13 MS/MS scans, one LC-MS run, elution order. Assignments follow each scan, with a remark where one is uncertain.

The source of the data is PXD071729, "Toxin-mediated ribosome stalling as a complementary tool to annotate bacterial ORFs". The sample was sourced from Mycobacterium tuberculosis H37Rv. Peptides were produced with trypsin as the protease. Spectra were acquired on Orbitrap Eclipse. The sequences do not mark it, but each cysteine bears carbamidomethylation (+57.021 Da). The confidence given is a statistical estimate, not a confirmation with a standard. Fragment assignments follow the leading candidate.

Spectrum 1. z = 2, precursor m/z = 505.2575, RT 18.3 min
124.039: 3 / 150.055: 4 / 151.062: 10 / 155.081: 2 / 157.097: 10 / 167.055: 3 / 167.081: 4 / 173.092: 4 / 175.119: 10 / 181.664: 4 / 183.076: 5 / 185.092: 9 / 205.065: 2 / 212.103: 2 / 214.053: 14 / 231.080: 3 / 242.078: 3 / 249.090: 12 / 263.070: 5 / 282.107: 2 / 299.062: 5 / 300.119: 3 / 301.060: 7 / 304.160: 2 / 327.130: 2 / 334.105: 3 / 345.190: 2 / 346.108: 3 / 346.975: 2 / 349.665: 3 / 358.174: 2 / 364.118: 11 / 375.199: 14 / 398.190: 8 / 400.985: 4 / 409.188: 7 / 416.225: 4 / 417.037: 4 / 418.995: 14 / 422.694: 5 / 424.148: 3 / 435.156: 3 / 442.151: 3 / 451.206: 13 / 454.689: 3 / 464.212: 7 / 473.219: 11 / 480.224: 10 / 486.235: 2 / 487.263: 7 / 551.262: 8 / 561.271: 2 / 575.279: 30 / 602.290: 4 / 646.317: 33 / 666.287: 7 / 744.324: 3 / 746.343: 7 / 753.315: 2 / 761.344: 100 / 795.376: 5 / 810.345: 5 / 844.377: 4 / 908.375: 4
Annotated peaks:
ion	m/z
y(1) +R	175.119
y(2) +E	304.160
y(5)++ +HEQ	349.665
y(6) +P	795.376
y(6)++	398.190
Candidate sequences:
  LTPHEQER (prob. 0.80)
Probably co-isolated: TM(+15.99)DAAEAER [z=2] - b(2) 249.090, b(3) 364.118, y(3) 375.199, b(4) 435.156, y(5) 575.279, y(6) 646.317, y(7) 761.344, y(8) 908.375

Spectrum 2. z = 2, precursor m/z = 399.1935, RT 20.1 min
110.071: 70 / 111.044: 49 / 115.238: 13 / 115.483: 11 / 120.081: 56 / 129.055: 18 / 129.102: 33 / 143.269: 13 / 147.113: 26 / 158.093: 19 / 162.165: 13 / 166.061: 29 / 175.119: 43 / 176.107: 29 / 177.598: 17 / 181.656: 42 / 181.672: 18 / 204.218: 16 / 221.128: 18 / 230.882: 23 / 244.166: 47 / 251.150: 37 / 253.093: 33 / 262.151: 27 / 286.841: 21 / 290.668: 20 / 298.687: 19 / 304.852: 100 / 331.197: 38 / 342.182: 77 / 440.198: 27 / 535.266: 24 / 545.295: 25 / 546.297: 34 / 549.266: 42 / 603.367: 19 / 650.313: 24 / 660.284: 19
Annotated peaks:
ion	m/z
y(1) +R	175.119
y(2) +S	262.151
y(5) +SAE	549.266
y(6) +T	650.313
y(1)-NH3	158.093
a(2)	221.128
Imm-F	120.081
Candidate sequences:
  FTSAESR (prob. 0.60)

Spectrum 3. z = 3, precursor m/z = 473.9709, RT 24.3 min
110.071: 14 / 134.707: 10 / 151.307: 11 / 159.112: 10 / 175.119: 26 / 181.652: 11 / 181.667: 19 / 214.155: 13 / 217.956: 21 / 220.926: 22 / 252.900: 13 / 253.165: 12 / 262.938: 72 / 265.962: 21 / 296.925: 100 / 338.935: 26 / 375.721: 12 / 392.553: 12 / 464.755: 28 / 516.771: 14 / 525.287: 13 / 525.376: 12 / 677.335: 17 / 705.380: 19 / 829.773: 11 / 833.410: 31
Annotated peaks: no ion series assigned
Candidate sequences: unassigned

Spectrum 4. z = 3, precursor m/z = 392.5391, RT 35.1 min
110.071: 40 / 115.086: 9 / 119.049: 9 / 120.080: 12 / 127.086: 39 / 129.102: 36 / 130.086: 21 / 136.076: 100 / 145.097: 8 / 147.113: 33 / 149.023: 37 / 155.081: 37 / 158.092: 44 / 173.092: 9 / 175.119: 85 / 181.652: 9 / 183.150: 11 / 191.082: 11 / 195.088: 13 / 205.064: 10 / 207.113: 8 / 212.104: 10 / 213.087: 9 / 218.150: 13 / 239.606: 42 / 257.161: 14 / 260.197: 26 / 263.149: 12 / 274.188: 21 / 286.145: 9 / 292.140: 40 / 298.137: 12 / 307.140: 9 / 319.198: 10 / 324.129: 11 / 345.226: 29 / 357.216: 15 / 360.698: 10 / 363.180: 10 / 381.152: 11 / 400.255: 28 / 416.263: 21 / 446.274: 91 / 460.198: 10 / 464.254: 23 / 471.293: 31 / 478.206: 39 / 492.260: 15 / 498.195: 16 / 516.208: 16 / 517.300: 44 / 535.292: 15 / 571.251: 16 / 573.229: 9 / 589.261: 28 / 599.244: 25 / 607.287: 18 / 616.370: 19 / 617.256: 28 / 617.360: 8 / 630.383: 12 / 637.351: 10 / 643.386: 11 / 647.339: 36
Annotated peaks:
ion	m/z
y(1) +R	175.119
y(2) +V	274.188
y(3) +A	345.226
y(4) +T	446.274
b(4)	516.208
b(5) +T	617.256
y(1)-NH3	158.092
y(2)-NH3	257.161
y(6)-NH3	643.386
b(4)-H2O	498.195
b(5)-H2O	599.244
a(5)	589.261
Candidate sequences:
  EDRDTITAVR (prob. 0.98)
Modified residues: none
Bond coverage: 6 of 9

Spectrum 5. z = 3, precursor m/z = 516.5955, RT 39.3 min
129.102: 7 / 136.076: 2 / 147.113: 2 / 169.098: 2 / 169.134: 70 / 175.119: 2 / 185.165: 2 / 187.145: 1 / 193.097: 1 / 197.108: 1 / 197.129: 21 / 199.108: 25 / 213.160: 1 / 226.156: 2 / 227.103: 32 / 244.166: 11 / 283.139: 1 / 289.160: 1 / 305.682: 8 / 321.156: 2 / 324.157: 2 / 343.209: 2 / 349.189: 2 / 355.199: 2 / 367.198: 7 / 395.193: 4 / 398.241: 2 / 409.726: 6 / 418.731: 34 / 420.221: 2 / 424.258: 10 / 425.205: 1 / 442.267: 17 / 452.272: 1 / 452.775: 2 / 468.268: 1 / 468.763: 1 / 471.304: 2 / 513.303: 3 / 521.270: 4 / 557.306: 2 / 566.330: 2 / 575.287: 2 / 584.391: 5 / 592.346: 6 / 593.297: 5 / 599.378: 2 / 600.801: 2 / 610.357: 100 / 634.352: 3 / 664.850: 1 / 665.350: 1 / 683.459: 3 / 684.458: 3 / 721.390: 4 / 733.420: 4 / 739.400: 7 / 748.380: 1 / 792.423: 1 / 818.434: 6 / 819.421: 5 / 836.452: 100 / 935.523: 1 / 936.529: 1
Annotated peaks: no ion series assigned
Candidate sequences: unidentified

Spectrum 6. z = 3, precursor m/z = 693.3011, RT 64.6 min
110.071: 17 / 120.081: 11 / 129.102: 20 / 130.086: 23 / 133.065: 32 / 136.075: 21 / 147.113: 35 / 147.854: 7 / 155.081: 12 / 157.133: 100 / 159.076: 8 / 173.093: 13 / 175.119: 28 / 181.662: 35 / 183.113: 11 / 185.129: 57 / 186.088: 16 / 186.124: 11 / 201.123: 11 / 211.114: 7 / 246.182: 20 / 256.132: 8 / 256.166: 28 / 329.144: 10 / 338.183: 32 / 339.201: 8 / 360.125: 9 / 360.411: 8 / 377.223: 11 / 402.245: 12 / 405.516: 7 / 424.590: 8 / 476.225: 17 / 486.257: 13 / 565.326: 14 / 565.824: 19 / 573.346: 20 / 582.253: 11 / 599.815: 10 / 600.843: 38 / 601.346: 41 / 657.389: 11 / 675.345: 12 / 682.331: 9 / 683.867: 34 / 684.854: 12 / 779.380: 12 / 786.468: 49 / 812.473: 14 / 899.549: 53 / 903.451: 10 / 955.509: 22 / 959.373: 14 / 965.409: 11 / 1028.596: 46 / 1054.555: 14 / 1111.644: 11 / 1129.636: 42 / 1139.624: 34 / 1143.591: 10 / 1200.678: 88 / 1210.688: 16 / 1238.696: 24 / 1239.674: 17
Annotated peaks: no ion series assigned
Candidate sequences: not identified
Seems to contain ions of: AIATEIGRPVMVK [z=2] - y(1) 147.113, b(2) 185.129, y(2) 246.182, b(3) 256.166, y(3) 377.223, b(5) 486.257, y(5) 573.346, y(7) 786.468, y(8) 899.549, y(9) 1028.596, y(10) 1129.636, b(11) 1139.624, y(11) 1200.678, b(12) 1238.696

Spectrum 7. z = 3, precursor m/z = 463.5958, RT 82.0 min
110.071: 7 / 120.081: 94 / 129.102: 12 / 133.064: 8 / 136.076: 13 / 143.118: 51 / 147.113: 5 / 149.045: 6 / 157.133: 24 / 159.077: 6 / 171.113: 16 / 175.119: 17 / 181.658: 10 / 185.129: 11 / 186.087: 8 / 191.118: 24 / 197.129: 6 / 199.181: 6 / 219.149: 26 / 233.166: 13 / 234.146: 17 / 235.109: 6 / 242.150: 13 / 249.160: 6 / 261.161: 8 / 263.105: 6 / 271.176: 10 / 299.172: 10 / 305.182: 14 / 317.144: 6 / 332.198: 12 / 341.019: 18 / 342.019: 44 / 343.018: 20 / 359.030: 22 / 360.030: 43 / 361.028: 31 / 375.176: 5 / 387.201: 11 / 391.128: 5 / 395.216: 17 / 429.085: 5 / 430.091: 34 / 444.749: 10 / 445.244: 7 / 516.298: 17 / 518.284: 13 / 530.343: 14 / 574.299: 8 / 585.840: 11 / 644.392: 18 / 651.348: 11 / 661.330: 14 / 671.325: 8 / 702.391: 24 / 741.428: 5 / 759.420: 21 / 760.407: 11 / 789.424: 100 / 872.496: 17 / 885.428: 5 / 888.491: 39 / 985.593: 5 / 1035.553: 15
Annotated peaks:
ion	m/z
y(1) +R	175.119
y(4) +PLM	516.298
y(5) +K	644.392
y(6) +D	759.420
y(7) +I	872.496
y(8) +L	985.593
y(11)++ +GGA	585.840
a(2)	191.118
int. GGA	186.087
int. GGAL	299.172
Imm-F	120.081
Candidate sequences:
  AFGGALIDKPLMR (prob. 0.95)
Modified residues: none
Bond coverage: 7 of 12
Probably co-isolated: GLALFVSGDNLRK [z=3] - y(1) 147.113, b(2) 171.113, b(3) 242.150, y(4) 530.343, y(6) 702.391, y(7) 789.424, y(8) 888.491

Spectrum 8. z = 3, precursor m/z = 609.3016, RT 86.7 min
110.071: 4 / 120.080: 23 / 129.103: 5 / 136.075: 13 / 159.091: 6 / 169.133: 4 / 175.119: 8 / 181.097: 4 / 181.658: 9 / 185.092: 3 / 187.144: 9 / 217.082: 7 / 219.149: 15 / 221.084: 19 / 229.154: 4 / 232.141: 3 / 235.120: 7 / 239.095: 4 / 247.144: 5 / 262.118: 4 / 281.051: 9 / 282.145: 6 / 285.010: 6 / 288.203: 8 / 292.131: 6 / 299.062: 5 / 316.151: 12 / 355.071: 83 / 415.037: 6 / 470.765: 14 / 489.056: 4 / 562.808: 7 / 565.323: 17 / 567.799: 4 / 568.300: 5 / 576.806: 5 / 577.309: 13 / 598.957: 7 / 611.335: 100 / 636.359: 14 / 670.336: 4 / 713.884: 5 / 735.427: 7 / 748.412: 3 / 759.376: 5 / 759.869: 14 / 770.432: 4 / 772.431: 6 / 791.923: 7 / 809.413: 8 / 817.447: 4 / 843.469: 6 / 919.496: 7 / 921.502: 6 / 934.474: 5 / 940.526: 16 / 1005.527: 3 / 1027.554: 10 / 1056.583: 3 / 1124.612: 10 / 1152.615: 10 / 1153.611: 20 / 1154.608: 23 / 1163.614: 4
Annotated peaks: no ion series assigned
Candidate sequences: unassigned

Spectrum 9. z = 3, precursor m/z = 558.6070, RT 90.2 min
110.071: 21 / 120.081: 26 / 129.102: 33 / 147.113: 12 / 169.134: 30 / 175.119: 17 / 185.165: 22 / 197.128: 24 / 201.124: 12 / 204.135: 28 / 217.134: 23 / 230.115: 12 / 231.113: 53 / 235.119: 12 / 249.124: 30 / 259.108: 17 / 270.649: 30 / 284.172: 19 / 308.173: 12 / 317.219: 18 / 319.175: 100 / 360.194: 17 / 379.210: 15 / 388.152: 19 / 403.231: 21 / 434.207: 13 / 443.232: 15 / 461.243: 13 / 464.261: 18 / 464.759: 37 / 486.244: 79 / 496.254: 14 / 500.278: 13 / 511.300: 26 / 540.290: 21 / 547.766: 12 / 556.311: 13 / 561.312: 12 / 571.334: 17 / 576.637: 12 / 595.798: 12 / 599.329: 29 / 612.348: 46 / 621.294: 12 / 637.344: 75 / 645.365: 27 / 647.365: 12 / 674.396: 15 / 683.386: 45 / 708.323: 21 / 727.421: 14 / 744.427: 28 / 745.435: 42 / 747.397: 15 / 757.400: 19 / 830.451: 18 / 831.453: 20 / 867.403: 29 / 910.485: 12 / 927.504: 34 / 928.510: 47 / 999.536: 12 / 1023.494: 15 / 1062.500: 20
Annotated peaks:
ion	m/z
y(1) +K	147.113
y(5)	621.294
y(6) +S	708.323
y(1)-H2O	129.102
b(5)-H2O	647.365
Imm-F	120.081
Candidate sequences:
  FKEFLDSVSPDDFK (prob. 0.50)
Probably co-isolated: VPVYTIAPFATGGLHK [z=3] - b(2) 197.128, y(2) 284.172, y(5) 511.300, y(6) 612.348, y(7) 683.386, b(7) 744.427, y(8) 830.451, y(9) 927.504

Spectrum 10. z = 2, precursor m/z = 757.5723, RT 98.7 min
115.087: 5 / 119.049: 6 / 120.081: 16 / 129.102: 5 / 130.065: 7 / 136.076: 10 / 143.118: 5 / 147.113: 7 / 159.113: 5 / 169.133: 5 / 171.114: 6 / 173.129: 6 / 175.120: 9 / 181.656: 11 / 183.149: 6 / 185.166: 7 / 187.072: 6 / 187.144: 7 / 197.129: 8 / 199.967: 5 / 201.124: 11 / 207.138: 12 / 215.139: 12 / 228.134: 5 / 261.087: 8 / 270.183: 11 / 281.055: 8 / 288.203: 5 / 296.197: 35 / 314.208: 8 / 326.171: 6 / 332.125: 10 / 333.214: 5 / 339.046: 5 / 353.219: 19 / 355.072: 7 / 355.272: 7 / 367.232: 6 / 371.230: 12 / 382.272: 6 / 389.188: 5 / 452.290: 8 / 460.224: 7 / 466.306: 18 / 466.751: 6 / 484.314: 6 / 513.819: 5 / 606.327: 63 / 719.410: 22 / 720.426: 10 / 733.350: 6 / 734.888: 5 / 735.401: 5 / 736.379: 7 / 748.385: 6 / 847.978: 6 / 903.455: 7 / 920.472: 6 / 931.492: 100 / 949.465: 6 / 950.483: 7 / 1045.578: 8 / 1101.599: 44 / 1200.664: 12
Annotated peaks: no ion series assigned
Candidate sequences: no confident match

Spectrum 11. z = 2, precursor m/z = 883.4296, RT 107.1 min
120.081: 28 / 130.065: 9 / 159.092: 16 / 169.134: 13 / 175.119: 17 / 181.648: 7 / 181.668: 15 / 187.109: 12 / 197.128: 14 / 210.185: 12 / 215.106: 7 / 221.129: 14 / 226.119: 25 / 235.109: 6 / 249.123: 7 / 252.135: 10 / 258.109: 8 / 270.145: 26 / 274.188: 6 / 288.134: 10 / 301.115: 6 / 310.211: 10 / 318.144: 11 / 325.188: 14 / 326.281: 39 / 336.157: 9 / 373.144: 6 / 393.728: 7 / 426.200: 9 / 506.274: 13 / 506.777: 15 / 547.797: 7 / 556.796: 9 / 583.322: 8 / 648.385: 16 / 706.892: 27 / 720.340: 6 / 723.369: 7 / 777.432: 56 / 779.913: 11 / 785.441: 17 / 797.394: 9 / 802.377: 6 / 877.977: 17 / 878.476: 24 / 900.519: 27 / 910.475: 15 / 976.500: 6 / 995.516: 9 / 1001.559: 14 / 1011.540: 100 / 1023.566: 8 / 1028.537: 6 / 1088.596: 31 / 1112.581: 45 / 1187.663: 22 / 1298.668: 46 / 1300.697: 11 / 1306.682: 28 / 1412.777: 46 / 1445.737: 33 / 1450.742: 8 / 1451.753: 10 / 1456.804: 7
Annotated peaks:
ion	m/z
y(1) +R	175.119
y(6)	797.394
y(7) +L	910.475
y(8) +L	1023.566
y(9)++ +A	547.797
y(11) +PD	1306.682
y(13) +GS	1450.742
b(3) +WEG	373.144
a(2)	288.134
Imm-W	159.092
y(13) M+1	1451.753
Candidate sequences:
  WEGSPDALLTWATYR (prob. 0.85)
Modified residues: none
Bond coverage: 8 of 14
Probably co-isolated: VSTFSAADNPVIFWTPEHGAFVVR [z=3] - b(2) 187.109, y(2) 274.188, y(6) 648.385, y(7) 785.441, y(9) 1011.540, y(10) 1112.581, y(11) 1298.668, y(12) 1445.737

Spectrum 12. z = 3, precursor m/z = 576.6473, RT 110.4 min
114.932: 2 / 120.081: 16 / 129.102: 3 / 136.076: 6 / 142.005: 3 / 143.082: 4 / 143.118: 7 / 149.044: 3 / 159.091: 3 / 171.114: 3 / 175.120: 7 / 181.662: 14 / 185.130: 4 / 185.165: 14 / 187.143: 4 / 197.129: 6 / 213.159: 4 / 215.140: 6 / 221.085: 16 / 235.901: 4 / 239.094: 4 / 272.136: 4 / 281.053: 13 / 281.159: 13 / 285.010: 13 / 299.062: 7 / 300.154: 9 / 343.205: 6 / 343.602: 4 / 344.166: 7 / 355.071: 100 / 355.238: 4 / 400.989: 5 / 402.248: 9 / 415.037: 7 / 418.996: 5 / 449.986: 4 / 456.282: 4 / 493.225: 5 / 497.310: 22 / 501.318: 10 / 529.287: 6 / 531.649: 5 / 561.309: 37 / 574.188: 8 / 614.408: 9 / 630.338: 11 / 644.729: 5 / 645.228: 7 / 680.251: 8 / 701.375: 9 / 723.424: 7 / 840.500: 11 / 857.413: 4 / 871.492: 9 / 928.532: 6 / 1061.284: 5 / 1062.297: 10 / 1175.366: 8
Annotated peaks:
ion	m/z
y(1) +R	175.120
y(3) +PA	343.205
y(4) +W	529.287
y(5) +T	630.338
y(6) +A	701.375
y(8) +GI	871.492
Imm-W	159.091
Candidate sequences:
  MNLGQTLVGIATWPAR (prob. 0.80)

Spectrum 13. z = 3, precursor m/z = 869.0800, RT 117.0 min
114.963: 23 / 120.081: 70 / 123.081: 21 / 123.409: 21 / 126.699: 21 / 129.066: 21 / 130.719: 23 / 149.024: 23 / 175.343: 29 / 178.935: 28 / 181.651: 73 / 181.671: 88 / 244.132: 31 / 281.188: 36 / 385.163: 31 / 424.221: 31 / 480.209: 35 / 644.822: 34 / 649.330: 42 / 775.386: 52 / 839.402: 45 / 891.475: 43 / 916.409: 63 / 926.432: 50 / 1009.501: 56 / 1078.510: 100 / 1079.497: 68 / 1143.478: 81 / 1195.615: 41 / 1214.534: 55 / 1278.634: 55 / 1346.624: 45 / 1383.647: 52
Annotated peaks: no ion series assigned
Candidate sequences: not identified